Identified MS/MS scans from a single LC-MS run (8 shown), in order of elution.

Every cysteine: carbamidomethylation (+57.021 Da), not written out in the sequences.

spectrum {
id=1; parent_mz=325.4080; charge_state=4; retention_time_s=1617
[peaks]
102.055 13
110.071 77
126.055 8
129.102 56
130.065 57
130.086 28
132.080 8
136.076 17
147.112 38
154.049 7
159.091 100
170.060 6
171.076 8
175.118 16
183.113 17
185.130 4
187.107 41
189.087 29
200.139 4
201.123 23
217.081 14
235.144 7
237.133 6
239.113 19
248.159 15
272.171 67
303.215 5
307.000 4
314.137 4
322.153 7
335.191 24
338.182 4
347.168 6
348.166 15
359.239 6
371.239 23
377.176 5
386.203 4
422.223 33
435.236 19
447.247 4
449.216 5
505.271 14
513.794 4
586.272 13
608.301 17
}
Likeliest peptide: SEVHTHWSSTK (99%)
Fragment assignments:
y_1: 147.11
y_2: 248.16
y_3: 335.19
y_4: 422.22
y_5: 608.30
b_2: 217.08
y_1-18: 129.10
y_1-17: 130.09
a_2: 189.09
VH internal: 237.13
HT internal: 239.11
VHT internal: 338.18
Imm-E: 102.06
Imm-H: 110.07
Imm-W: 159.09

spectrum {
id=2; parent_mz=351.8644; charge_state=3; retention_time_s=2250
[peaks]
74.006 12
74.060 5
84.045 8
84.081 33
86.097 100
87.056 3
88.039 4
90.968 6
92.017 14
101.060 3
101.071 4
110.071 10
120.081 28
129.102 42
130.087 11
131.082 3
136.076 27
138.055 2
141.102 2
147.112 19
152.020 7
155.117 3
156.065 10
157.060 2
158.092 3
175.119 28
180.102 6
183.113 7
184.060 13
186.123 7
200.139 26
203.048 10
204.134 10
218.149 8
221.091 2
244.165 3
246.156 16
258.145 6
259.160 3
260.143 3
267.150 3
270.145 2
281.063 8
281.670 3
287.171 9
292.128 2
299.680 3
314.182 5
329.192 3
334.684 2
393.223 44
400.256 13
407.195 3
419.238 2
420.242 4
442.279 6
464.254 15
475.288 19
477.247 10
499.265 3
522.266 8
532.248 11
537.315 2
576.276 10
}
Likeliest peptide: GKQYLIM(ox)GK (98%)
Fragment assignments:
y_1: 147.11
y_1^2: 74.06
y_2: 204.13
y_4: 464.25
b_2: 186.12
b_3: 314.18
b_4: 477.25
y_1-18: 129.10
y_1-17: 130.09
y_3-64: 287.17
y_4-64: 400.26
Imm-Q-17: 84.05
Imm-K-17: 84.08
Imm-L/I: 86.10
Imm-Q: 101.07
Imm-Y: 136.08

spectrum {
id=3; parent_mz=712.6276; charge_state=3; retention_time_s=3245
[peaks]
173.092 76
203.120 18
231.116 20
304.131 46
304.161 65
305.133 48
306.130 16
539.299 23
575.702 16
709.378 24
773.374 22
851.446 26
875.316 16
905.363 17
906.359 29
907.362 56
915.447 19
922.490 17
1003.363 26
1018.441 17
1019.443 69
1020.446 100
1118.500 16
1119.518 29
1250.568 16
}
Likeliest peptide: DCADHFEQM(ox)AAASM(ox)HQVR (90%)
Fragment assignments:
y_4: 539.30
y_6: 773.37
y_8: 915.45
b_8: 1003.36
b_9^2: 575.70
y_6-64: 709.38
y_8-64: 851.45
y_9-64: 922.49

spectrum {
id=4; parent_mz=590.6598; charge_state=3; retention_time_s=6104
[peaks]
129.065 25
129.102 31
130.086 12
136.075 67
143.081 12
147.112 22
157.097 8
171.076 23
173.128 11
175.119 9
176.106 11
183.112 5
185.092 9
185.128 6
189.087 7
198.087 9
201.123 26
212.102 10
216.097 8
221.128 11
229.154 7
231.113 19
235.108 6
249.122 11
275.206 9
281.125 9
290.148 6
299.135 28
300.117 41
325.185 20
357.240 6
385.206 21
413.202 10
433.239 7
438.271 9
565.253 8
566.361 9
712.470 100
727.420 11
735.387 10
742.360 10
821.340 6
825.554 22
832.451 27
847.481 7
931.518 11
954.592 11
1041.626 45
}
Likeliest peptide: GASTPSDISEIPNIIKK (99%)
Fragment assignments:
y_1: 147.11
y_2: 275.21
y_6: 712.47
y_7: 825.55
y_8: 954.59
y_9: 1041.63
y_13^2: 727.42
b_2: 129.07
b_3: 216.10
y_1-18: 129.10
y_1-17: 130.09
b_3-18: 198.09
b_4-18: 299.14
PSD internal: 300.12
IPN internal: 325.19
PSDI internal: 413.20
IPNI internal: 438.27
PNIIK internal: 566.36

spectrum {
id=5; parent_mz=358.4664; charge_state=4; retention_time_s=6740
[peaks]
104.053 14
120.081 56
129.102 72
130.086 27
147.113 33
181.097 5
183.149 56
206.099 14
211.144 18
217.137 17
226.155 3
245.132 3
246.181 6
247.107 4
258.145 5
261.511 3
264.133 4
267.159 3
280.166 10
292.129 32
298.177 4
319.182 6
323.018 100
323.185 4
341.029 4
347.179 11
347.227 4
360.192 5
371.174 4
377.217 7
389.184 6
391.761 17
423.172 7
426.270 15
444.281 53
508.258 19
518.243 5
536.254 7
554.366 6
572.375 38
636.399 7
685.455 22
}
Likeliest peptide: MLSGFIPLKPTVK (99%)
Fragment assignments:
y_1: 147.11
y_2: 246.18
y_3: 347.23
y_4: 444.28
y_5: 572.38
y_6: 685.46
y_7^2: 391.76
y_7^3: 261.51
b_2: 245.13
b_4: 389.18
b_5: 536.25
y_1-18: 129.10
y_1-17: 130.09
y_4-18: 426.27
y_5-18: 554.37
b_4-18: 371.17
b_5-18: 518.24
a_2: 217.14
a_5: 508.26
IP-28 internal: 183.15
IP internal: 211.14
KP internal: 226.16
LSG internal: 258.15
PTV-18 internal: 280.17
SGF internal: 292.13
PTV internal: 298.18
Imm-M: 104.05
Imm-F: 120.08

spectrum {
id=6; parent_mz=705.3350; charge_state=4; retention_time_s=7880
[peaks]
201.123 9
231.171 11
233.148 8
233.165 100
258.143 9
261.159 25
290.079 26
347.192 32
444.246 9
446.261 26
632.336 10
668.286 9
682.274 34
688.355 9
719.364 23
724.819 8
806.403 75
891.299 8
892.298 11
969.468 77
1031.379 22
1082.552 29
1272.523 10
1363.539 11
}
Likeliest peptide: FIPSSSLSEDREDCILYSSWVAEK (90%)
Fragment assignments:
y_3: 347.19
y_4: 446.26
y_5: 632.34
y_6: 719.36
y_7: 806.40
y_8: 969.47
y_9: 1082.55
b_2: 261.16
y_2-18: 258.14
a_2: 233.17
SL internal: 201.12

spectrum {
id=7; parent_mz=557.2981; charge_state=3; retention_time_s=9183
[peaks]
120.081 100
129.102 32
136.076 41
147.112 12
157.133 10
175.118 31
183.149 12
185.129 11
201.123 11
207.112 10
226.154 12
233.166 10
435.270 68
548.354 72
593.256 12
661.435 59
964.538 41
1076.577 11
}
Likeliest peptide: LNSDYISSELIFLR (90%)
Fragment assignments:
y_1: 175.12
y_3: 435.27
y_4: 548.35
y_5: 661.44
y_8: 964.54
b_5: 593.26
IS internal: 201.12
Imm-F: 120.08
Imm-Y: 136.08

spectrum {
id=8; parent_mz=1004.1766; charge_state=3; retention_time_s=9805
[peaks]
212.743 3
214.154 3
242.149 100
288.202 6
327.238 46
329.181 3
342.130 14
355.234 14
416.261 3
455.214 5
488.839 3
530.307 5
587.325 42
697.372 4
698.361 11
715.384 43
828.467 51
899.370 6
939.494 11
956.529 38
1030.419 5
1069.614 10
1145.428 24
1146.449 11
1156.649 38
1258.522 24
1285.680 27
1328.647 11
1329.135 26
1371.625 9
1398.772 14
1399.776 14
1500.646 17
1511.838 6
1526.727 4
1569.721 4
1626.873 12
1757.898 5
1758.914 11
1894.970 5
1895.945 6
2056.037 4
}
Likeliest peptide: LAGLPEDLFCHMDILESLQLQGNQLR (99%)
Fragment assignments:
y_2: 288.20
y_3: 416.26
y_4: 530.31
y_5: 587.33
y_6: 715.38
y_7: 828.47
y_8: 956.53
y_9: 1069.61
y_10: 1156.65
y_11: 1285.68
y_12: 1398.77
y_13: 1511.84
y_14: 1626.87
y_15: 1757.90
y_16: 1894.97
y_22^2: 1328.65
b_3: 242.15
b_4: 355.23
y_6-17: 698.36
y_8-17: 939.49
a_3: 214.15
a_4: 327.24
SLQ internal: 329.18
PED internal: 342.13
LPED internal: 455.21
y_12 isotope: 1399.78
y_15 isotope: 1758.91

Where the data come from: The protease used was trypsin. Acquisition instrument: Q Exactive Plus.